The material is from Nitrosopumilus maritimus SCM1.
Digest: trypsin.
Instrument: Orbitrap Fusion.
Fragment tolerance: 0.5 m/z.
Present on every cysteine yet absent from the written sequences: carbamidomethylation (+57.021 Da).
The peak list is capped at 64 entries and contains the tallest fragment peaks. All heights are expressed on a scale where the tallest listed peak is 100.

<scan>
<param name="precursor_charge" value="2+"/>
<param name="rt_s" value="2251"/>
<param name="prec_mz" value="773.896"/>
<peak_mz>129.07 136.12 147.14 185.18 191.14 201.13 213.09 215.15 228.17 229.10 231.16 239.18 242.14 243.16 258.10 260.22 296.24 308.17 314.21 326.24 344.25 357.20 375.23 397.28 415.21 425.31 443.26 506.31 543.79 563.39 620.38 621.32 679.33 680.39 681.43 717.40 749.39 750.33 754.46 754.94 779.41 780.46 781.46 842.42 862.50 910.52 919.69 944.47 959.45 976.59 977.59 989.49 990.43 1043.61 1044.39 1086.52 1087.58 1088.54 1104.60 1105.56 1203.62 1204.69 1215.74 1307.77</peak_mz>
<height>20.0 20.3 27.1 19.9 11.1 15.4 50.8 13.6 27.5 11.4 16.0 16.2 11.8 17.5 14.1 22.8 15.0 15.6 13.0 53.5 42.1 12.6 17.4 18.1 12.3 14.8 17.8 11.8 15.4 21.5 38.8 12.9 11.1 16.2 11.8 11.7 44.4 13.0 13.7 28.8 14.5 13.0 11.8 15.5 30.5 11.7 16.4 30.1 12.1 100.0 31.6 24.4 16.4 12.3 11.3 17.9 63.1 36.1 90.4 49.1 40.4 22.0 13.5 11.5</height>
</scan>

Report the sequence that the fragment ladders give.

A precursor at m/z 773.896 with charge 2+ means a neutral mass of 1545.777 Da.

The y series goes from the C-terminus, and its starting value is water plus a proton (19.018):
y1 147.14: +128.12 = K/Q
y2 260.22: +113.08 = L/I
y4 506.31: +246.09 = possibly D + M, or F + V, or M(+15.99) + V (order not shown)
y5 563.39: +57.08 = G
y6 620.38: +56.99 = G
y7 749.39: +129.01 = E
y8 862.50: +113.11 = L/I
y9 976.59: +114.09 = N
y10 1104.60: +128.01 = K/Q
y11 1203.62: +99.02 = V
Difference between MH+ and the last y ion: 343.16 = an unresolved gap

b series read N-terminus first; origin at a proton (1.007):
b2 231.16: +230.15 = possibly D + D, or E + T, or M + V (order not shown)
b3 344.25: +113.09 = L/I
b4 443.26: +99.01 = V

Result: [230.15]LV(K/Q)NLEGG[246.09]L(K/Q), incomplete where a mass is shown. L is written for L/I.

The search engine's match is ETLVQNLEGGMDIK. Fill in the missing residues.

ET accounts for the 230.15 gap (calc. 230.090).
MD accounts for the 246.09 gap (calc. 246.067).
Peptide mass: 1545.771 Da (calculated).

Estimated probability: 99%
Fragment annotation: y1-H2O = 129.07, y1 = 147.14, b2-H2O = 213.09, b2 = 231.16, y2 = 260.22, b3-H2O = 326.24, b3 = 344.25, y3 or y7²⁺ = 375.23, a4 = 415.21, b4-H2O = 425.31, b4 = 443.26, y4 = 506.31, y5 = 563.39, y6 = 620.38, y6 isotope = 621.32, y7 = 749.39, y7 isotope = 750.33, y8 = 862.50, b8-NH3 = 910.52, y9 = 976.59, y9 isotope = 977.59, y10-NH3 = 1087.58, y10-NH3 isotope = 1088.54, y10 = 1104.60, y10 isotope = 1105.56, y11 = 1203.62, y11 isotope = 1204.69